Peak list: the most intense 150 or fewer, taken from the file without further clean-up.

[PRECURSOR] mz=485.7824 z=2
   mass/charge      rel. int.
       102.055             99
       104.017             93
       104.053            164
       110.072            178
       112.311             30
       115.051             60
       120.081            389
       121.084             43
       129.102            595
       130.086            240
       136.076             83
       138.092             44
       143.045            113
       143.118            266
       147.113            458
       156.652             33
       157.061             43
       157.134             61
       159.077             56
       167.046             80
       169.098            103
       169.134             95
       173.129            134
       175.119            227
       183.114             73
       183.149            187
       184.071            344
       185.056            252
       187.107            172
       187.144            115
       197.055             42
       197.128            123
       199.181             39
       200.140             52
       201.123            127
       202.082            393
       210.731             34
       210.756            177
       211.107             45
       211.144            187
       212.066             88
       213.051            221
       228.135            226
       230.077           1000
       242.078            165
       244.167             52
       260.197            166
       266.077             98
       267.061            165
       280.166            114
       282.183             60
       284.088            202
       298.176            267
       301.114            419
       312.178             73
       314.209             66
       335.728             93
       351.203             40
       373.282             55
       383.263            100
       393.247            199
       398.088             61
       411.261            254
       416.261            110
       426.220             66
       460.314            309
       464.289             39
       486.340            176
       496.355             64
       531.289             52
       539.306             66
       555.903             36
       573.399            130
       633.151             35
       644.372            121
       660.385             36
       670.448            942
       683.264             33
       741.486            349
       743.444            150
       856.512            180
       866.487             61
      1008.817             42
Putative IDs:
1. NDAPLSLLK (secure)
Modified residues: none; Calculated mass: 969.5495 Da; Precursor mass error: +0.8 ppm; Intensity explained: 56%; Cleavages seen: 8 of 8; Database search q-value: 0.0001; Organism: Bacillus subtilis; Measured neutral mass: 969.550 Da; Order not fixed by the main ion series: none
Peak annotations:
  147.113 y1
  260.197 y2
  373.282 y3
  460.314 y4
  573.399 y5
  670.448 y6
  335.728 y6++
  741.486 y7
  856.512 y8
  230.077 b2
  301.114 b3
  129.102 y1-H2O
  130.086 y1-NH3
  212.066 b2-H2O
  213.051 b2-NH3
  284.088 b3-NH3
  202.082 a2
  169.098 internal-AP
  173.129 internal-LS-CO
  183.114 internal-LS-H2O
  183.149 internal-PL-CO
  201.123 internal-LS
  211.144 internal-PL
  280.166 internal-PLS-H2O
  282.183 internal-APL
  298.176 internal-PLS
  314.209 internal-LSL
  411.261 internal-PLSL

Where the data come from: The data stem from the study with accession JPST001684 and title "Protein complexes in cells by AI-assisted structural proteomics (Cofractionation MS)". Organism of origin: Bacillus subtilis subsp. subtilis str. 168. Sample details: strain: 168. The protein sample was treated with trypsin for digestion. The measurements were made on Q Exactive.